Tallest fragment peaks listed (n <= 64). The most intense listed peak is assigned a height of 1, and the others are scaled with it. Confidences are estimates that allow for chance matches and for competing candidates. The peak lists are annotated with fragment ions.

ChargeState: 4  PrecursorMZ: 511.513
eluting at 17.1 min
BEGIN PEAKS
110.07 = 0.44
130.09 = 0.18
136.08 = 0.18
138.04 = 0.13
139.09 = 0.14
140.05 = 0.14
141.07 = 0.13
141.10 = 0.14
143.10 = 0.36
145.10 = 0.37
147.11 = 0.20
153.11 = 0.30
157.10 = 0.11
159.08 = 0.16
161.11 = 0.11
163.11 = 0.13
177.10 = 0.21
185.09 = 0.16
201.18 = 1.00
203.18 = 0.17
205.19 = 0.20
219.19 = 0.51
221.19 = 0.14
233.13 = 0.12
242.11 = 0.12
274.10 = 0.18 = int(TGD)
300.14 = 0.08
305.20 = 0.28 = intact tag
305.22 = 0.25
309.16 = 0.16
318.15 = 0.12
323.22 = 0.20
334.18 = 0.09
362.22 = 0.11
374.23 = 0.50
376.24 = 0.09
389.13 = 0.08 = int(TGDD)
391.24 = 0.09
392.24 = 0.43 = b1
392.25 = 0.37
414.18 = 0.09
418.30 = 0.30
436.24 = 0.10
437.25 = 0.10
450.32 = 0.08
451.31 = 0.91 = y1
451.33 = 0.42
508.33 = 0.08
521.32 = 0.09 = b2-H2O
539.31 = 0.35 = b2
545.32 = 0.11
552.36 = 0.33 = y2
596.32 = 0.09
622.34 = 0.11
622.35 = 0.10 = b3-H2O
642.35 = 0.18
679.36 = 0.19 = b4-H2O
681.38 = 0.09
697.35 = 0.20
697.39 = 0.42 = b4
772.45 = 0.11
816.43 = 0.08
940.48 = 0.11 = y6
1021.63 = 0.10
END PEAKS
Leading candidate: [+304.2054]-SFTGFGTTGDDTTK[+304.2054]
Reliability: 90%
Other candidates: n/a
Calculated mass: 2042.0418 Da | Share of listed intensity explained: 25% | Bond coverage: 6 of 13 | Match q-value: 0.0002 | Protein match: chitinase (Ahy_A01g003889, A0A445EU47) | Location: 126-139 | Protein's organism: Arachis hypogaea | Precursor neutral mass: 2042.023 Da

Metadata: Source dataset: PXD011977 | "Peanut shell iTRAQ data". Sample: Arachis hypogaea. Sample details: run type: fraction series; material: shell; extract: high-pH reversed-phase peptide fraction; itraq channels: mixed treatment conditions. The sample was digested using trypsin. Data acquired on TripleTOF 5600.